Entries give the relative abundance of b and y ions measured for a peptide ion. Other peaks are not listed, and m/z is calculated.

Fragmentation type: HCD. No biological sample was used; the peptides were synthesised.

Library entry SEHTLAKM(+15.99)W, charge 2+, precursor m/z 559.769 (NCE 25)
205.097,23% = y1
217.082,6% = b2
352.133,27% = y2
354.141,29% = b3
451.731,97% = y7++
455.188,17% = b4
457.724,31% = b8++
480.228,12% = y3
516.253,5% = y8++
551.265,100% = y4
568.273,18% = b5
639.310,27% = b6
664.349,20% = y5
765.396,35% = y6
767.405,40% = b7
902.455,9% = y7
914.440,19% = b8

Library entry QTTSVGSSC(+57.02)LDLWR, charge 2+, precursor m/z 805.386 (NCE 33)
175.119,18% = y1
230.114,17% = b2
331.161,5% = b3
361.198,13% = y2
418.193,3% = b4
474.282,25% = y3
517.262,1% = b5
574.283,7% = b6
589.309,10% = y4
596.793,2% = y10++
702.393,7% = y5
862.424,9% = y6
949.456,17% = y7
1036.488,20% = y8
1093.510,100% = y9
1192.578,16% = y10
1279.610,17% = y11
1380.658,20% = y12
1481.705,2% = y13

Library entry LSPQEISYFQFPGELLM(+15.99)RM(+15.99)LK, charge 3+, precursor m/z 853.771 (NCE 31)
147.113,23% = y1
201.123,28% = b2
260.197,10% = y2
555.277,27% = b5
610.331,39% = y10++
683.865,13% = y11++
747.894,23% = y12++
821.428,57% = y13++
823.453,10% = y6
902.960,29% = y14++
946.476,100% = y15++
1003.018,58% = y16++
1067.539,92% = y17++
1122.601,11% = y9
1131.568,22% = y18++
1180.095,29% = y19++
1219.654,55% = y10
1366.722,35% = y11

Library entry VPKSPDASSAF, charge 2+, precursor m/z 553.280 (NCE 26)
166.086,72% = y1
197.128,8% = b2
237.123,40% = y2
324.155,7% = y3
325.223,6% = b3
348.190,2% = b7++
391.706,7% = b8++
411.187,4% = y4
412.255,4% = b4
435.222,26% = b9++
470.740,40% = b10++
482.225,1% = y5
503.746,100% = y10++
624.335,6% = b6
694.304,5% = y7
695.372,15% = b7
781.336,7% = y8
782.404,21% = b8
869.436,40% = b9
909.431,17% = y9
940.473,56% = b10
1006.484,26% = y10

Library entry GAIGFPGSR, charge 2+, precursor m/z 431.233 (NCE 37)
129.066,7% = b2
175.119,20% = y1
208.616,10% = y4++
242.150,4% = b3
262.151,3% = y2
282.150,1% = y5++
299.171,4% = b4
319.172,8% = y3
416.225,91% = y4
563.294,15% = y5
620.315,100% = y6
733.399,9% = y7

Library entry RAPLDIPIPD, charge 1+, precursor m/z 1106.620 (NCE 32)
228.146,4% = b2
231.098,8% = y2
553.309,100% = b5
666.393,17% = b6
876.530,5% = b8
973.583,5% = b9

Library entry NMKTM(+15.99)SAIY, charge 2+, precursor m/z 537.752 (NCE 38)
182.081,100% = y1
246.091,13% = b2
295.165,16% = y2
311.638,6% = b5++
374.186,6% = b3
453.234,4% = y4
475.233,10% = b4
622.269,8% = b5
709.301,21% = b6
780.338,19% = b7
829.412,5% = y7

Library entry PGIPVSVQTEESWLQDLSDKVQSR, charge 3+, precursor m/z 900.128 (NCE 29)
155.081,40% = b2
175.119,41% = y1
262.151,30% = y2
268.166,24% = b3
309.190,20% = y5++
390.210,38% = y3
464.287,36% = b5
466.762,58% = y8++
489.278,35% = y4
524.275,32% = y9++
588.304,42% = y10++
617.373,44% = y5
644.846,42% = y11++
650.387,30% = b7
781.402,34% = y13++
819.432,75% = y7
845.923,19% = y14++
910.445,27% = y15++
932.516,35% = y8
960.969,30% = y16++
1024.998,60% = y17++
1047.543,83% = y9
1118.048,100% = y19++
1137.579,31% = b11
1175.601,78% = y10
1224.611,43% = b12
1410.690,24% = b13

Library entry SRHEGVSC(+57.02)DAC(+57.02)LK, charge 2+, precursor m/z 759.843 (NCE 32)
147.113,46% = y1
244.140,18% = b2
260.197,46% = y2
381.199,13% = b3
420.228,43% = y3
491.265,69% = y4
510.242,29% = b4
514.714,86% = b9++
550.233,67% = b10++
606.292,9% = y5
630.248,87% = b11++
638.276,7% = y11++
666.332,44% = b6
686.790,55% = b12++
753.364,10% = b7
853.354,31% = y7
1009.444,21% = y9
1028.421,100% = b9
1099.458,56% = b10
1138.487,14% = y10
1259.489,37% = b11
1275.546,29% = y11
1372.573,23% = b12

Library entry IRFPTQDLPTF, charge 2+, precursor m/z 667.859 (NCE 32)
166.086,6% = y1
267.134,14% = y2
270.192,4% = b2
308.184,1% = b5++
364.187,38% = y3
372.214,1% = b6++
417.261,3% = b3
429.727,6% = b7++
477.271,2% = y4
486.269,2% = b8++
514.314,1% = b4
534.795,1% = b9++
585.319,1% = b10++
615.361,3% = b5
743.420,4% = b6
858.447,100% = b7
918.457,1% = y8
971.531,50% = b8
1065.525,1% = y9
1169.631,2% = b10
1221.626,1% = y10

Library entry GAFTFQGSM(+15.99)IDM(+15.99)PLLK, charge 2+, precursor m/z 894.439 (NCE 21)
129.066,1% = b2
147.113,30% = y1
260.197,25% = y2
276.134,19% = b3
373.281,3% = y3
377.182,50% = b4
470.334,83% = y4
524.250,34% = b5
617.369,27% = y5
632.817,18% = y11++
652.309,38% = b6
706.352,31% = y12++
709.330,12% = b7
732.396,38% = y6
756.875,38% = y13++
796.362,6% = b8
830.410,28% = y14++
845.480,23% = y7
865.928,1% = y15++
943.398,9% = b9
992.516,17% = y8
1056.482,12% = b10
1079.547,23% = y9
1136.569,100% = y10
1171.509,10% = b11
1264.628,46% = y11
1318.544,20% = b12
1411.696,18% = y12
1512.744,4% = y13
1528.681,6% = b14
1641.765,8% = b15

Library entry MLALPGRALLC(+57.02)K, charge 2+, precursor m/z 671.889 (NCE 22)
147.113,15% = y1
245.132,15% = b2
307.143,18% = y2
316.169,60% = b3
420.228,7% = y3
429.253,21% = b4
457.766,21% = y8++
514.308,11% = y9++
549.826,23% = y10++
598.836,8% = b11++
606.368,7% = y11++
914.524,100% = y8
923.549,11% = b9
1027.608,8% = y9
1036.634,16% = b10
1098.645,11% = y10
1196.664,11% = b11